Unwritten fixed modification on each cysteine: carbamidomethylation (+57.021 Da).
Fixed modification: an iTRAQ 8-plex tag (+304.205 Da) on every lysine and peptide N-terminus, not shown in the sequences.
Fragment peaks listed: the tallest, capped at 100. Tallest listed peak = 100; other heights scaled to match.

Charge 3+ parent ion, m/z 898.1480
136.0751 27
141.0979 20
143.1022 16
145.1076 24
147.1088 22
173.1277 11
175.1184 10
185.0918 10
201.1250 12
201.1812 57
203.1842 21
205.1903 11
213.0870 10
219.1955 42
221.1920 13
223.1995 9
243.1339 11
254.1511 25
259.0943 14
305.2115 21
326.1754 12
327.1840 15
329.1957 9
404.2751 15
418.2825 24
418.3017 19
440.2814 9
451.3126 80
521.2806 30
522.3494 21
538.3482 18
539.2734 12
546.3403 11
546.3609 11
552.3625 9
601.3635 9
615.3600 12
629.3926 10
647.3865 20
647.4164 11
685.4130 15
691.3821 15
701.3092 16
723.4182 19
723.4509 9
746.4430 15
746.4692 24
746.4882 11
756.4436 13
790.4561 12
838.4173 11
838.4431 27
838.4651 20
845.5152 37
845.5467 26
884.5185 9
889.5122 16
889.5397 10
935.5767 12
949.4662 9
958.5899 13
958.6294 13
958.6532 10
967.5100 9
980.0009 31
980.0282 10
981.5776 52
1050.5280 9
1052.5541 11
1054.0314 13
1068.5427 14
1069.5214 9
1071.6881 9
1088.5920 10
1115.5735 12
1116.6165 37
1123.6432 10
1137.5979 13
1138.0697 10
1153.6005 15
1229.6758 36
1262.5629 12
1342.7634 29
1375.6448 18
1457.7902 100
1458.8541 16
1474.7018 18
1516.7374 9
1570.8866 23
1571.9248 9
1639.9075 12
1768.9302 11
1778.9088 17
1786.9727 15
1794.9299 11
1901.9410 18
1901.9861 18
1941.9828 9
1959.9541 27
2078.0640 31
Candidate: LGATVVLIGDSYDEAQAYAK
How sure: very strong
Modified residues: only the fixed ones | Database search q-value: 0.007 | Source protein: Threonine dehydratase (Ahy_A02g005563, A0A445E735) | Measured neutral mass: 2691.422 Da | Order taken from the database: G2-A3, G9-A15
Peaks accounted for: 451.3126 y1+, 522.3494 y2+, 685.4130 y3+, 756.4436 y4+, 884.5185 y5+, 1138.0697 y19++, 418.3017 b1+, 546.3609 b3+, 647.3865 b4+, 746.4692 b5+, 845.5467 b6+, 958.6294 b7+, 1071.6881 b8+, 629.3926 b4-H2O+, 136.0751 Imm-Y, 305.2115 whole tag

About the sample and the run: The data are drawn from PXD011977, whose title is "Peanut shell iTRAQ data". The sample was prepared from Arachis hypogaea. Recorded for this sample: run type: fraction series; material: shell; extract: high-pH reversed-phase peptide fraction; itraq channels: mixed treatment conditions. Proteins were digested with trypsin. Mass spectrometer: TripleTOF 5600.